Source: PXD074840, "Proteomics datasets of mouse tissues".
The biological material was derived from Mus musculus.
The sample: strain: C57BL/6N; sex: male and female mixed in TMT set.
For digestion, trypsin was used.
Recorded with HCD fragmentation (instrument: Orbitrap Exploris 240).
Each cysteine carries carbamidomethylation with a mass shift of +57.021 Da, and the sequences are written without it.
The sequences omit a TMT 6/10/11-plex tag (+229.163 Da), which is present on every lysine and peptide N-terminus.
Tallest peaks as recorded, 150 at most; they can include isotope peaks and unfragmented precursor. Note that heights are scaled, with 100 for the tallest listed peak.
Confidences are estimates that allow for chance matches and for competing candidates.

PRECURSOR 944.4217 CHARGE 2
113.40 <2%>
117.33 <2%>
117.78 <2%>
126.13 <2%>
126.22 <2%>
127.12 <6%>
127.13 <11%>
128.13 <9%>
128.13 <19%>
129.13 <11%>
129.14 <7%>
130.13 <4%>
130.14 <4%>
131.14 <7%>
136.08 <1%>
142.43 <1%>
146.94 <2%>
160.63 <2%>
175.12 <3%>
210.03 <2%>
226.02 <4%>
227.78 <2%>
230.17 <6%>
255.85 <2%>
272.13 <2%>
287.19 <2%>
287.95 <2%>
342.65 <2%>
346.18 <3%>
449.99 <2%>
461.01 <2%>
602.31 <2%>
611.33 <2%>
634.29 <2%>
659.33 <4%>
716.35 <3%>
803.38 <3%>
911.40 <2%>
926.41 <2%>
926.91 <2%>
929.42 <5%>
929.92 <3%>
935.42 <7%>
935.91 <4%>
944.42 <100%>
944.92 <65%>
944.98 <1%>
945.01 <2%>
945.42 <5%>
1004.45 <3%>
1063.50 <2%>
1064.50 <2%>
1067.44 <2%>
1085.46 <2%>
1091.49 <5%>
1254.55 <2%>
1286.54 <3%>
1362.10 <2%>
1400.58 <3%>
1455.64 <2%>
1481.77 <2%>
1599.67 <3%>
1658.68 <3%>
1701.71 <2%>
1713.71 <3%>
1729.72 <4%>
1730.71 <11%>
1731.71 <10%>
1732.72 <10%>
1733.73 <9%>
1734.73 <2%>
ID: GGSGGGGGSSGGSYGGSSGGGR
Estimated probability: 0.99
Modifications: only the fixed ones
Molecular formula: C69[13C]4H115N26[15N]O32
Calculated mass: 1886.8306 Da
Error: -0.9 ppm
Intensity explained: 77%
Bonds covered: 13 of 21
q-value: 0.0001
Protein: Keratin, type II cytoskeletal 1 (Krt1, P04104)
Residues: 586-607
Organism: Mus musculus
Peak identities: 175.12 y(1)+ +R | 346.18 y(4)+ +GGG | 634.29 y(8)+ | 1085.46 y(13)+ | 1286.54 y(16)+ +GGS | 1400.58 y(18)+ +GG | 287.19 b(1)+ +G | 602.31 b(6)+ | 659.33 b(7)+ +G | 716.35 b(8)+ +G | 803.38 b(9)+ +S | 1004.45 b(12)+ +SGG | 1091.49 b(13)+ +S | 1254.55 b(14)+ +Y | 1455.64 b(17)+ +GGS | 1599.67 b(19)+ +SG | 1713.71 b(21)+ +GG | 272.13 y(3)-NH3+ | 1067.44 y(13)-H2O+ | 929.42 b(11)-H2O+ | 1063.50 a(13)+ | 935.42 precursor-H2O++ | 944.42 precursor++ | 136.08 Y immonium | 230.17 cleaved tag | 126.13 reporter ion | 127.12 reporter ion | 127.13 reporter ion | 128.13 reporter ion | 128.13 reporter ion | 129.13 reporter ion | 129.14 reporter ion | 130.13 reporter ion | 130.14 reporter ion | 131.14 reporter ion | 935.91 precursor-H2O++ iso1 | 944.92 precursor++ iso1 | 945.42 precursor++ iso2 | 1064.50 a(13)+ iso1